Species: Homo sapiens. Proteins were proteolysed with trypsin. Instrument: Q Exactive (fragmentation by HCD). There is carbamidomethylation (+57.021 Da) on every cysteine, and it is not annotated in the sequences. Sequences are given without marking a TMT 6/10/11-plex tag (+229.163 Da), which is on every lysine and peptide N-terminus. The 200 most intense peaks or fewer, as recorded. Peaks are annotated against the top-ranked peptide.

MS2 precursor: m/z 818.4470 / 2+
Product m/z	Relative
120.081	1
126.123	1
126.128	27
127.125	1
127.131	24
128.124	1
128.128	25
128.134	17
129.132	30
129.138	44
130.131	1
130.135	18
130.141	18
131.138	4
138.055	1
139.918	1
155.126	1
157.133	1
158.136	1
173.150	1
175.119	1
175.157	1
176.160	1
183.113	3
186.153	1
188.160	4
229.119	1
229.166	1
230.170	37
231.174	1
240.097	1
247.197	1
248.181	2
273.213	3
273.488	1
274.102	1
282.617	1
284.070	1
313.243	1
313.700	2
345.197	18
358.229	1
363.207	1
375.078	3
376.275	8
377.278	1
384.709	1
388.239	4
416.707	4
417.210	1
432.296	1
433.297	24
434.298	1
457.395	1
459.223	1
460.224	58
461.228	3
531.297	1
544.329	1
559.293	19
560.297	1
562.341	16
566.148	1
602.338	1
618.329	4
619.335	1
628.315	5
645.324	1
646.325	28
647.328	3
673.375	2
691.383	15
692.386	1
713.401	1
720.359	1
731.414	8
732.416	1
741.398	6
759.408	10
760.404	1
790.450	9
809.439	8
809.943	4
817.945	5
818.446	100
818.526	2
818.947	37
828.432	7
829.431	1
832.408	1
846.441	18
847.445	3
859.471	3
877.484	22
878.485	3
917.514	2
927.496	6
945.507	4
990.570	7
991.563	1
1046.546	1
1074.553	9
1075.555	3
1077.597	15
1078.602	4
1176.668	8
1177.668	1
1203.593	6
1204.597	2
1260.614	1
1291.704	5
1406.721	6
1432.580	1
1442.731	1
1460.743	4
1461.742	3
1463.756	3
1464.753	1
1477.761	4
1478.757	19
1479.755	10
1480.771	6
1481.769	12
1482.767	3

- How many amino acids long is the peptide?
  11 residues.

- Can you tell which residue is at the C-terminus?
  K, lysine.

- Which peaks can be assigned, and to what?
  376.275 (y1 +K) | 433.297 (y2 +G) | 562.341 (y3 +E) | 691.383 (y4 +E) | 790.450 (y5 +V) | 877.484 (y6 +S) | 990.570 (y7 +I) | 1077.597 (y8 +S) | 1176.668 (y9 +V) | 1291.704 (y10 +D) | 345.197 (b1 +D) | 460.224 (b2 +D) | 559.293 (b3 +V) | 646.325 (b4 +S) | 759.408 (b5 +I) | 846.441 (b6 +S) | 945.507 (b7 +V) | 1074.553 (b8 +E) | 1203.593 (b9 +E) | 1260.614 (b10 +G) | 544.329 (y3-H2O) | 673.375 (y4-H2O) | 859.471 (y6-H2O) | 628.315 (b4-H2O) | 741.398 (b5-H2O) | 828.432 (b6-H2O) | 927.496 (b7-H2O) | 531.297 (a3) | 618.329 (a4) | 731.414 (a5) | 917.514 (a7) | 809.439 (precursor-H2O++) | 818.446 (precursor++) | 229.119 (int. VE) | 230.170 (cleaved tag) | 126.123 (reporter ion) | 126.128 (reporter ion) | 127.125 (reporter ion) | 127.131 (reporter ion) | 128.124 (reporter ion) | 128.128 (reporter ion) | 128.134 (reporter ion) | 129.132 (reporter ion) | 129.138 (reporter ion) | 130.131 (reporter ion) | 130.135 (reporter ion) | 130.141 (reporter ion) | 131.138 (reporter ion) | 231.174 (cleaved tag isotope) | 377.278 (y1 isotope) | 434.298 (y2 isotope) | 461.228 (b2 isotope) | 560.297 (b3 isotope) | 619.335 (a4 isotope) | 647.328 (b4 isotope) | 692.386 (y4 isotope) | 732.416 (a5 isotope) | 809.943 (precursor-H2O++ isotope) | 818.947 (precursor++ isotope) | 829.431 (b6-H2O isotope) | 847.445 (b6 isotope) | 878.485 (y6 isotope) | 1075.555 (b8 isotope) | 1078.602 (y8 isotope) | 1177.668 (y9 isotope) | 1204.597 (b9 isotope)

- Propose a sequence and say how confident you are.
  DDVSISVEEGK
Est. probability: 0.99

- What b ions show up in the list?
  b1, b2, b3, b4, b5, b6, b7, b8, b9 and b10.

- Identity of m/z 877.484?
  The identity of the m/z 877.484 peak is y6: the last 6 residues (SVEEGK), charge 1+.